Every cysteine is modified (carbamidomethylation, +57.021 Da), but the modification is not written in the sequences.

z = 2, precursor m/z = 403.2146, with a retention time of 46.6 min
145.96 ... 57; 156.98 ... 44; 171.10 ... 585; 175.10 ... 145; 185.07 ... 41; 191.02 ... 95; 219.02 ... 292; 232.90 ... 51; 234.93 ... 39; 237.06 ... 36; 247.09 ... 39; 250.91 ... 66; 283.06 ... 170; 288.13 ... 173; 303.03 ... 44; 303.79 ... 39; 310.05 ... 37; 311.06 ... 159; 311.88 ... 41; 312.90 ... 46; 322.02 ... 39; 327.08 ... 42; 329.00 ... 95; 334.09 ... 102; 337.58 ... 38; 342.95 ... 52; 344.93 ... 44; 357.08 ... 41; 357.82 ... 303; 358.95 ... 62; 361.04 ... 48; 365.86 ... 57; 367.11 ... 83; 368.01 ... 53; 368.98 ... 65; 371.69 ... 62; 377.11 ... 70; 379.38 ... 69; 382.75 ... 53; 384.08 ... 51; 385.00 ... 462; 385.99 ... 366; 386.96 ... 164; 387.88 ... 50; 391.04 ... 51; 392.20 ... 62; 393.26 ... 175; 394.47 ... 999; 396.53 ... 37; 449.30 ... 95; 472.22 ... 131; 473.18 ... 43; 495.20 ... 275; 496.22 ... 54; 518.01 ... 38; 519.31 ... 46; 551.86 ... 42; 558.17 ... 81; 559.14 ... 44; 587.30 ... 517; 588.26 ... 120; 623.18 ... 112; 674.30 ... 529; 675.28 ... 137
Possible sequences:
1. MSDAILR (0.90)
PTMs: none
Calculated monoisotopic mass: 804.4164 Da
Precursor error: -2.1 ppm
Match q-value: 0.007
Measured neutral mass: 804.415 Da
Peak labels: 175.10 -> y1 | 288.13 -> y2 | 472.22 -> y4 | 587.30 -> y5 | 674.30 -> y6 | 219.02 -> b2 | 334.09 -> b3 | 191.02 -> a2 | 377.11 -> a4 | 394.47 -> precursor-H2O++ | 473.18 -> y4 isotope | 588.26 -> y5 isotope | 675.28 -> y6 isotope

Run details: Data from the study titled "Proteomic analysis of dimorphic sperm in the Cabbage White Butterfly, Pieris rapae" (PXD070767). The sample material stems from Pieris rapae rapae. Recorded for this sample: health: wild-caught adult male. Digestion protease: trypsin. The spectra come from Orbitrap Fusion Lumos, and fragmentation was by CID. Expect fragment mass errors of up to 0.5 m/z.